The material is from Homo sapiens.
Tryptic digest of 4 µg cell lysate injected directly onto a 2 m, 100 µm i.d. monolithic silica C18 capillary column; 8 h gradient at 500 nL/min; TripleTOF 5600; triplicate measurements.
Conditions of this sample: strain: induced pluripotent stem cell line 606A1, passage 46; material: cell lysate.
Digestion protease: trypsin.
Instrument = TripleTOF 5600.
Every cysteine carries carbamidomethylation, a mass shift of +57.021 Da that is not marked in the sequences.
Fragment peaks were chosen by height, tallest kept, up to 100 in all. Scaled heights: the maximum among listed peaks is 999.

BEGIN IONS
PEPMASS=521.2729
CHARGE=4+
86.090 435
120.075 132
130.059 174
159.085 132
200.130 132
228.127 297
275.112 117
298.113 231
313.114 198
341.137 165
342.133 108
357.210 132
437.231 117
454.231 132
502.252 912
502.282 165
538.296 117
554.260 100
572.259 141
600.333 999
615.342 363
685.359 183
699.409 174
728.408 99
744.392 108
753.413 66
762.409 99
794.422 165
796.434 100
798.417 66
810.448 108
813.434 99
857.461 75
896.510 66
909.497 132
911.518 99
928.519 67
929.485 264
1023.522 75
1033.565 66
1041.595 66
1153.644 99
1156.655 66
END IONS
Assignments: 313.114 -> b3-H2O; 502.252 -> y4; 554.260 -> b5-H2O; 572.259 -> b5; 615.342 -> y5; 685.359 -> b6; 929.485 -> y7; 1023.522 -> b9-NH3; 1153.644 -> b10
Matches:
1. DNTQLLINQLWQLPTER	strong, 90%
Formula: C92H148N26O29; Calculated monoisotopic mass: 2081.0906 Da; Error: -13.5 ppm; Explained intensity: 31%; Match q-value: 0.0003; Source protein: Ribosome biogenesis regulatory protein homolog (RRS1, Q15050); Position in protein: 67-83; Residues the ladder does not order: D1-L5, I7-L10, W11-Q12, P14-R17